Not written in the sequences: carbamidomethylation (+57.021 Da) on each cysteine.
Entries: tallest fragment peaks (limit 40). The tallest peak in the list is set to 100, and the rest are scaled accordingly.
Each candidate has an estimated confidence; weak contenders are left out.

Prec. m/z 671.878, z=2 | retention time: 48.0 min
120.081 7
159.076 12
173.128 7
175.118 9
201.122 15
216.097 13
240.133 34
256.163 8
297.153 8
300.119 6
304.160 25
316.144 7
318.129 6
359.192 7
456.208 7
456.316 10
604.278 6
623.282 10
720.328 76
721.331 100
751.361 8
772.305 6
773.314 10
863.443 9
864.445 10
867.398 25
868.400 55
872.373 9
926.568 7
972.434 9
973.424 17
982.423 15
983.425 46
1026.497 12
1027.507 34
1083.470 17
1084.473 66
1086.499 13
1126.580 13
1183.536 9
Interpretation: TSEVDLAK[Carbamyl]PLVK
How sure: 20%
Alternatives: TSEVDLAKPLVK[Carbamyl] (confidence 15%); something unlisted (confidence 65%)
The fragments leave the site open.
Precursor neutral mass: 1341.741 Da
Peak annotations (best match):
456.316	y4
926.568	y8
318.129	b3
300.119	b3-H2O

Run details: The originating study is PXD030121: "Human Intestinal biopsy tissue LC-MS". The sample was sourced from Homo sapiens. Conditions of this sample: material: colon biopsy tissue; clinical group: severe ulcerative colitis; treatment: none (no infliximab history). Digestion was done with trypsin. MS instrument: Orbitrap Exploris 480 | fragmentation: HCD.